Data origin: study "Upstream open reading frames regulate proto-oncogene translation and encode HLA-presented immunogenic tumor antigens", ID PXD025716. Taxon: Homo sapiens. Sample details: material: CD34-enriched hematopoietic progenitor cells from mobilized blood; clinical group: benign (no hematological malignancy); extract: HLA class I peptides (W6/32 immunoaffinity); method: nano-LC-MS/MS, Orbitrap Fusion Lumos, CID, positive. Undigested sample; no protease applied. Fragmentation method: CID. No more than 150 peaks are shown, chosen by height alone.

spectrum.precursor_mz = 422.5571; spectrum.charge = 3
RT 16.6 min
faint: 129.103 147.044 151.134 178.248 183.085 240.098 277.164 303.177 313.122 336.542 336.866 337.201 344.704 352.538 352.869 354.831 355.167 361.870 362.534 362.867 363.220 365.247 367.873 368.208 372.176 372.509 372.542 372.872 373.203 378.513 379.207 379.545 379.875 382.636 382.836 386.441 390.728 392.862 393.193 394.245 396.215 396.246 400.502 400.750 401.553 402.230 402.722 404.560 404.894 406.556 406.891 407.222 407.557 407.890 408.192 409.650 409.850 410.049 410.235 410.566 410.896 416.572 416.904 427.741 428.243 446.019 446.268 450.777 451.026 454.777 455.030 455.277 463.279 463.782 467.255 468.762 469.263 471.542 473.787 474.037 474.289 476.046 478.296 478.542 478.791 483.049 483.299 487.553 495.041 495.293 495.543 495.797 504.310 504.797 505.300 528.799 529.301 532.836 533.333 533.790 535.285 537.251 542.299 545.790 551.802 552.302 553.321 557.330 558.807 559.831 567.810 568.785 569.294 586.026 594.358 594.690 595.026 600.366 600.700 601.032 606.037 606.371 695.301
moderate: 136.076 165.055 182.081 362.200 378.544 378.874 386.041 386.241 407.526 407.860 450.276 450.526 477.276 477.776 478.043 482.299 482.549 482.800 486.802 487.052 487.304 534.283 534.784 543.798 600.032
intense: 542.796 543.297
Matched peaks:
542.80	b8^2
543.30	b8^2+i
477.28	b7^2
182.08	y1
543.80	b8^2+2i
534.28	b8-NH3^2
477.78	b7^2+i
534.78	b8-NH3^2+i
136.08	imm(Y)
313.12	y2
468.76	b7-NH3^2
427.74	b6^2
533.79	b8-H2O^2
535.29	b8-NH3^2+2i
469.26	b7-NH3^2+i
183.09	y1+i
363.22	b5^2
428.24	b6^2+i
Shortlist:
1. KRFRHEVMY, good, 90%
Explained intensity: 43%
Backbone bonds with an ion: 4 of 8
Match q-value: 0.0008
Source protein: Ubiquitin carboxyl-terminal hydrolase 20 (USP20, Q9Y2K6)
Taxon: Homo sapiens
Observed mass: 1264.649 Da